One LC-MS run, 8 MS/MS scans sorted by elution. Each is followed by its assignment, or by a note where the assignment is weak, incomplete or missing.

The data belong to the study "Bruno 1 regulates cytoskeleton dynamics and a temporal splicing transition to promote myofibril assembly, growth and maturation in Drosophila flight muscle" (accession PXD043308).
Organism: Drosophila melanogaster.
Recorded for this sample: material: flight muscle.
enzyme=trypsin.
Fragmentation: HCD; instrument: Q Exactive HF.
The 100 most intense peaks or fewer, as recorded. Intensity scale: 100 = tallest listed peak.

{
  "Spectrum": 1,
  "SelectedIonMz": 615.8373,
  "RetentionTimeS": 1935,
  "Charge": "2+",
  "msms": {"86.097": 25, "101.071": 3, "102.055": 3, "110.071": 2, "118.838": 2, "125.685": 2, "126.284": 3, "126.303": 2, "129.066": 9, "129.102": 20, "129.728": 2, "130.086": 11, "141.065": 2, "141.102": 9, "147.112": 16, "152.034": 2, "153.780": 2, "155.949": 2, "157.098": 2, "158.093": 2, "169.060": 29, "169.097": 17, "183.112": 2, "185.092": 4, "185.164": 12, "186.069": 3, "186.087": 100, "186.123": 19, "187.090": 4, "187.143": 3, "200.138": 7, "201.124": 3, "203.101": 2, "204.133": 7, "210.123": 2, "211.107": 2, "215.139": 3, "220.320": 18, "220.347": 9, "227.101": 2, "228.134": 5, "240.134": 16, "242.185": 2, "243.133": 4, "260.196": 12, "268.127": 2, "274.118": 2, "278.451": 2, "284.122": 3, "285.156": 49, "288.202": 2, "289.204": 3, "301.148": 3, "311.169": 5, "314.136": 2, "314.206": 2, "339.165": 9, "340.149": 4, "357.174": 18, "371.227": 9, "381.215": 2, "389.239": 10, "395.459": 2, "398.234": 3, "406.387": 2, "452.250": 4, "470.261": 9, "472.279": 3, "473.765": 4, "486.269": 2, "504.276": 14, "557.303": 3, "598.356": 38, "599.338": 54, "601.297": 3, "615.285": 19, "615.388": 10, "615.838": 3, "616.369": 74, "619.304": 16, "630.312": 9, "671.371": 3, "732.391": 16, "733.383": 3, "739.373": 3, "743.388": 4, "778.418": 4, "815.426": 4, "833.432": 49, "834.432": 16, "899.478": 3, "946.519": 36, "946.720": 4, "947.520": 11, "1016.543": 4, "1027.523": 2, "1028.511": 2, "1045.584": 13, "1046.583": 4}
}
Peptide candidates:
- GQVITIDK(cam)DGK, 0.75
Identified fragments: [(186.087, "b2"), (833.432, "y7"), (285.156, "b3"), (946.519, "y8"), (169.060, "b2-NH3"), (86.097, "L/I immonium"), (129.102, "y1-H2O"), (186.123, "y2-H2O"), (834.432, "y7 isotope"), (147.112, "y1"), (732.391, "y6"), (619.304, "y5"), (504.276, "y4"), (1045.584, "y9"), (947.520, "y8 isotope"), (130.086, "y1-NH3"), (200.138, "int QV-CO"), (204.133, "y2"), (228.134, "int QV"), (187.090, "b2 isotope"), (1046.583, "y9 isotope"), (473.765, "y8++"), (815.426, "y7-H2O"), (187.143, "int IT-CO"), (601.297, "y5-H2O"), (215.139, "int IT"), (101.071, "Q immonium"), (301.148, "y3-H2O"), (398.234, "b4"), (615.838, "precursor++"), (268.127, "b3-NH3"), (486.269, "y4-H2O"), (314.206, "int VIT"), (158.093, "a2"), (381.215, "b4-NH3")]

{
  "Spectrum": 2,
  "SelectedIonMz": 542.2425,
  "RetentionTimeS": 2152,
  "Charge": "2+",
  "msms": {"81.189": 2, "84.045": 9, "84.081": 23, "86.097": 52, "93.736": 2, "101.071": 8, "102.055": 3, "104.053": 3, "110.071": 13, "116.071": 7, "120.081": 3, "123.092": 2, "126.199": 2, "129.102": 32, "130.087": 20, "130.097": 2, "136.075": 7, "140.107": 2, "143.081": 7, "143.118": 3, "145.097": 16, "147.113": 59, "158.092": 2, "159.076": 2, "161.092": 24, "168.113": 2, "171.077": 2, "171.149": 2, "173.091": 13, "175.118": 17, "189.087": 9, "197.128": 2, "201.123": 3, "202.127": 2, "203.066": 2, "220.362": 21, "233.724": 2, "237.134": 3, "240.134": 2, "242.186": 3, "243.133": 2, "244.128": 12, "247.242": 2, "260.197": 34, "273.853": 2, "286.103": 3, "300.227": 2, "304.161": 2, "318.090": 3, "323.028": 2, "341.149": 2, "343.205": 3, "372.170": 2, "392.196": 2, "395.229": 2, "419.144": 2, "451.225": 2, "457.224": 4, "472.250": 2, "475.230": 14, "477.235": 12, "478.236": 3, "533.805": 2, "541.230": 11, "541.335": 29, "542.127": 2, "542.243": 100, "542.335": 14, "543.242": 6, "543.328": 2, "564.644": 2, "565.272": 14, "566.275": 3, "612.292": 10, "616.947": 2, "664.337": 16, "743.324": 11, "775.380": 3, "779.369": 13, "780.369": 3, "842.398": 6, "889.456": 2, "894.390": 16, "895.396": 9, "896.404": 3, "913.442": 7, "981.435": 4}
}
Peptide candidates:
- TSDDVNFER selected as M+1, 0.99
Chemical formula: C44H67N13O19
Bonds covered: 8 of 8
Identified fragments: [(161.092, "a2"), (175.118, "y1"), (664.337, "y5"), (894.390, "y7"), (565.272, "y4"), (779.369, "y6"), (895.396, "y7 isotope"), (189.087, "b2"), (84.045, "E-H2O immonium"), (981.435, "y8"), (120.081, "F immonium"), (102.055, "E immonium"), (566.275, "y4 isotope"), (780.369, "y6 isotope"), (896.404, "y7 2nd isotope"), (318.090, "int SDD"), (286.103, "b3-H2O"), (171.077, "b2-H2O"), (419.144, "b4"), (451.225, "y3"), (304.161, "y2"), (158.092, "y1-NH3")]

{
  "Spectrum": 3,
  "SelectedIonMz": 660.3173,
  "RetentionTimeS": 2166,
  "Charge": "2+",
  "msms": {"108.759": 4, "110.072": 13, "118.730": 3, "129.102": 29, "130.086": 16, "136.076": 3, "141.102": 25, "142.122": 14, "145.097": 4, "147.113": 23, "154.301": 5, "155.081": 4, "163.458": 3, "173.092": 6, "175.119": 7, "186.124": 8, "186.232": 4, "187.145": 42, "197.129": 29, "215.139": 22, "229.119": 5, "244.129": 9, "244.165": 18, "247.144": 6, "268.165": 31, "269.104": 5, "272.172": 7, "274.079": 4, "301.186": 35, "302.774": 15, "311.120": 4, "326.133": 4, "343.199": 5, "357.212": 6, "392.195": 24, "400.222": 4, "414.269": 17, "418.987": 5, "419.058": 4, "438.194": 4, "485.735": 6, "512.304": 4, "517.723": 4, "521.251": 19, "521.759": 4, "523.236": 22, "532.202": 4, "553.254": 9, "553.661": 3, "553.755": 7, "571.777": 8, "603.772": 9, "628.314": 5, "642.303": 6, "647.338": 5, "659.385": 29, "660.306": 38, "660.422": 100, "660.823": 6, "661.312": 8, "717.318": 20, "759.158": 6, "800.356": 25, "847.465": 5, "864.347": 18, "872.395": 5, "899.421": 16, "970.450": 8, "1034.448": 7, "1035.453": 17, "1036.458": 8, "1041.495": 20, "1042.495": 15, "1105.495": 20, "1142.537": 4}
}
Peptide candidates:
- ITAAVM(ox)H(cam)MGGMK, 0.75
Identified fragments: [(187.145, "a2"), (268.165, "b3-H2O"), (197.129, "b2-H2O"), (129.102, "y1-H2O"), (800.356, "y7-CH4SO"), (392.195, "y4"), (147.113, "y1"), (523.236, "y5"), (215.139, "b2"), (717.318, "y6"), (1105.495, "y10"), (1041.495, "y10-CH4SO"), (521.251, "y10-CH4SO++"), (864.347, "y7"), (899.421, "y8-CH4SO"), (130.086, "y1-NH3"), (1042.495, "y10-CH4SO isotope"), (110.072, "H immonium"), (603.772, "y11++"), (244.129, "int TAA"), (553.254, "y10++"), (571.777, "y11-CH4SO++"), (553.755, "y10++ isotope"), (1034.448, "y9"), (357.212, "b4"), (485.735, "y9-CH4SO++"), (173.092, "int TA"), (628.314, "precursor-CH4SO++"), (343.199, "int TAAV"), (517.723, "y9++"), (1142.537, "y11-CH4SO"), (145.097, "int TA-CO"), (155.081, "int TA-H2O")]

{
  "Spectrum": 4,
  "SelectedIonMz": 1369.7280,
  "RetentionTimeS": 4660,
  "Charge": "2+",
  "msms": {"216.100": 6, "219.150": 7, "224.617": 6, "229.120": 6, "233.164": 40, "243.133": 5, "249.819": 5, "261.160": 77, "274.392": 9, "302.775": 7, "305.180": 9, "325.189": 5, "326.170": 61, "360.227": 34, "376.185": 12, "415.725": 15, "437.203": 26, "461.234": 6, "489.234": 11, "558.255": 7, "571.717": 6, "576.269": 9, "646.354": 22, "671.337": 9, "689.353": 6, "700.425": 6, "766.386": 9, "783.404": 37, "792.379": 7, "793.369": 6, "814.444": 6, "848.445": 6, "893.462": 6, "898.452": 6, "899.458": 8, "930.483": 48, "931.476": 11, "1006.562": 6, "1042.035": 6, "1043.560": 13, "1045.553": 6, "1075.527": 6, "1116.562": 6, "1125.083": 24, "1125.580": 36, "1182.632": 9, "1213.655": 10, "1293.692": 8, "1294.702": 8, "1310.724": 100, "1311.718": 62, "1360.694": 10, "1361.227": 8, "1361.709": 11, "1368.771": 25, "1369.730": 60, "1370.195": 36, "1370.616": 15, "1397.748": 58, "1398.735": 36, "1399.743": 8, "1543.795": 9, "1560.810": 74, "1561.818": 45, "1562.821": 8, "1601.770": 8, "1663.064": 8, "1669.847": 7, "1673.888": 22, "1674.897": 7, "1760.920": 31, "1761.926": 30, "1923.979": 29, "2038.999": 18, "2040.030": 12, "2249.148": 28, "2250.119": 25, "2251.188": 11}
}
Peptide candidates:
- LFVEPLDYSIYSPGLIFHNNITGK selected as M+1, 0.99
Chemical formula: C130H193N29O36
Bonds covered: 16 of 23
Identified fragments: [(1310.724, "y12"), (261.160, "b2"), (1560.810, "y14"), (1311.718, "y12 isotope"), (326.170, "int VEP"), (1397.748, "y13"), (930.483, "y8"), (1561.818, "y14 isotope"), (233.164, "a2"), (783.404, "y7"), (1125.580, "y20++ isotope"), (360.227, "b3"), (1760.920, "y16"), (1761.926, "y16 isotope"), (1923.979, "y17"), (2249.148, "y20"), (1125.083, "y20++"), (1673.888, "y15"), (646.354, "y6"), (2038.999, "y18"), (1043.560, "y9"), (376.185, "int FVE"), (489.234, "int PLDY"), (1213.655, "y11"), (1360.694, "precursor-NH3++"), (1543.795, "y14-NH3"), (305.180, "y3"), (766.386, "y7-NH3"), (1293.692, "y12-NH3"), (1562.821, "y14 2nd isotope"), (1294.702, "y12-NH3 isotope"), (1674.897, "y15 isotope"), (814.444, "b7"), (1116.562, "y20-NH3++")]

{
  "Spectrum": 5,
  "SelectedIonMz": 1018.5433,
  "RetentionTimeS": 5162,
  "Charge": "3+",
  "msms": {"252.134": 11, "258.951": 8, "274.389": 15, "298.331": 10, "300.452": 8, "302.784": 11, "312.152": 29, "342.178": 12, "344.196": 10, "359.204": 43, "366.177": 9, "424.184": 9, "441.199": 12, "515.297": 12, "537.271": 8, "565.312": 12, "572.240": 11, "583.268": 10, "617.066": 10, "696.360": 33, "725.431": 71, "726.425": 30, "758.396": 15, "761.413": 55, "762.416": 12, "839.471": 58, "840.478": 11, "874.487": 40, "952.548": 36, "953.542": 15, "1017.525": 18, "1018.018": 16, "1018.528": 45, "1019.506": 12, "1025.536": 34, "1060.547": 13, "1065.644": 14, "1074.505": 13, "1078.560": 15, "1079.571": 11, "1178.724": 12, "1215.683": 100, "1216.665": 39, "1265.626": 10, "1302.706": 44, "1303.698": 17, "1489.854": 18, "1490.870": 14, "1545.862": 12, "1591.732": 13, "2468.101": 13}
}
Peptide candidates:
- IHSGAVMPATLWGLSDLSPMILGTLQNTK selected as M+2, 0.90
Chemical formula: C136H223N35O40S2
Bonds covered: 7 of 28
Identified fragments: [(1215.683, "y11"), (761.413, "y7"), (1302.706, "y12"), (874.487, "y8"), (696.360, "b7"), (1303.698, "y12 isotope"), (1078.560, "b11"), (1060.547, "b11-H2O"), (762.416, "y7 isotope"), (565.312, "b6"), (1079.571, "b11 isotope"), (344.196, "y3-H2O")]

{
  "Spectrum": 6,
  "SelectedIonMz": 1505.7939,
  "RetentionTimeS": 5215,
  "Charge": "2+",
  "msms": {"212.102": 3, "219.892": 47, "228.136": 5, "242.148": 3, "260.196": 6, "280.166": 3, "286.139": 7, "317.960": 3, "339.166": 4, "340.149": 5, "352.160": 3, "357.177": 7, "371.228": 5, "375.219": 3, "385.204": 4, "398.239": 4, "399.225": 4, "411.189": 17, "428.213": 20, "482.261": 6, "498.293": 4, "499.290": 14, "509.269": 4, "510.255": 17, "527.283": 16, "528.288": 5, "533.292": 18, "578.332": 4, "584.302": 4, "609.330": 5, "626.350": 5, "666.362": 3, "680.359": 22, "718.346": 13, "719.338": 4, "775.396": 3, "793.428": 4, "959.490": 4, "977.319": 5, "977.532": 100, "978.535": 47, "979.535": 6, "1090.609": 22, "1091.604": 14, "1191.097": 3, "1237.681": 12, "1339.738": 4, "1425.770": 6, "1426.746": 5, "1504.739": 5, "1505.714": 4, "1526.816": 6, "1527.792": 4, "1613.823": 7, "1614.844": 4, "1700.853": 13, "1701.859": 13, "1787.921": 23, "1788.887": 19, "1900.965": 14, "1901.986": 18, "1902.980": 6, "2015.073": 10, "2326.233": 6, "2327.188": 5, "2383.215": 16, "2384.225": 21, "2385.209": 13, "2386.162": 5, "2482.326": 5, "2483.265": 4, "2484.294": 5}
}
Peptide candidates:
- QLDAVVGPNTILSSSTSTFLPSLFSADLK selected as M+2, 0.95
- QLDAVVGPN(deam)TILSSSTSTFLPSLFSADLK selected as M+1, 0.05
The 1 Da shift has two readings: isotope or deamidation.
Chemical formula: C135H218N32O45
Bonds covered: 19 of 28
Identified fragments, taking the likeliest candidate: [(977.532, "y9"), (978.535, "y9 isotope"), (1787.921, "y17"), (1090.609, "y10"), (680.359, "y6"), (2384.225, "y23 isotope"), (428.213, "b4"), (533.292, "y5"), (411.189, "b4-NH3"), (510.255, "b5-NH3"), (2383.215, "y23"), (527.283, "b5"), (1900.965, "y18"), (499.290, "a5"), (1091.604, "y10 isotope"), (2385.209, "y23 2nd isotope"), (1700.853, "y16"), (1701.859, "y16 isotope"), (1237.681, "y11"), (2015.073, "b20-NH3"), (1613.823, "y15"), (357.177, "b3"), (286.139, "int DAV"), (1425.770, "y13"), (260.196, "y2"), (1526.816, "y14"), (979.535, "y9 2nd isotope"), (2326.233, "y22"), (340.149, "b3-NH3"), (528.288, "b5 isotope"), (2482.326, "y24"), (626.350, "b6"), (609.330, "b6-NH3"), (339.166, "b3-H2O"), (509.269, "b5-H2O"), (399.225, "int LDAV"), (212.102, "int PN"), (375.219, "y3"), (242.148, "b2")]

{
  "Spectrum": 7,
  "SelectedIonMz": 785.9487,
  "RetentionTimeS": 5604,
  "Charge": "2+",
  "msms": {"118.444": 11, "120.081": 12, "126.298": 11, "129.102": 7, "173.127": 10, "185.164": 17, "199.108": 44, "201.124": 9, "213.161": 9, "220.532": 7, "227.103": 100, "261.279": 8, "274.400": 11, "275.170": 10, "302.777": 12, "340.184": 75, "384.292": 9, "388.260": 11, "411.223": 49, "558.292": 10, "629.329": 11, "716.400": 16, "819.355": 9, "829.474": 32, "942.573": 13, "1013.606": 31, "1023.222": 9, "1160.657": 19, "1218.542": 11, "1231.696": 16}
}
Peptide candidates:
- (+26)-EALAFAILEQALGAK, 0.90
Error: +3.9 ppm
Bonds covered: 9 of 14
Identified fragments: [(227.103, "b2"), (340.184, "b3"), (411.223, "b4"), (199.108, "a2"), (829.474, "y8"), (1013.606, "y10"), (1160.657, "y11"), (1231.696, "y12"), (716.400, "y7"), (942.573, "y9"), (120.081, "F immonium"), (388.260, "y4"), (629.329, "b6"), (275.170, "y3"), (558.292, "b5"), (201.124, "y2-NH3"), (129.102, "y1-H2O")]

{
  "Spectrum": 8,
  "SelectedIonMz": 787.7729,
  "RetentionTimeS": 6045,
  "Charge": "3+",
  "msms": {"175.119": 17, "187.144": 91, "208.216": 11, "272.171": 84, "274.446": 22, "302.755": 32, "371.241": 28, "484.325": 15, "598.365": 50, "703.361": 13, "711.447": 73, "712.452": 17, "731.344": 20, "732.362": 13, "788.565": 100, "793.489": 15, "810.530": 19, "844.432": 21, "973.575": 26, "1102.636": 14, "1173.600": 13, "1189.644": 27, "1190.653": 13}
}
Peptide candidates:
- TIPSWFGGVLLSEYVLNLVPR selected as M+1, 0.99
Chemical formula: C113H174N26O29
Bonds covered: 11 of 20
Identified fragments: [(187.144, "a2"), (272.171, "y2"), (711.447, "y6"), (598.365, "y5"), (371.241, "y3"), (1189.644, "y10"), (973.575, "y8"), (810.530, "y7"), (712.452, "y6 isotope"), (175.119, "y1"), (793.489, "y7-NH3"), (484.325, "y4"), (1102.636, "y9"), (732.362, "b6"), (1190.653, "y10 isotope")]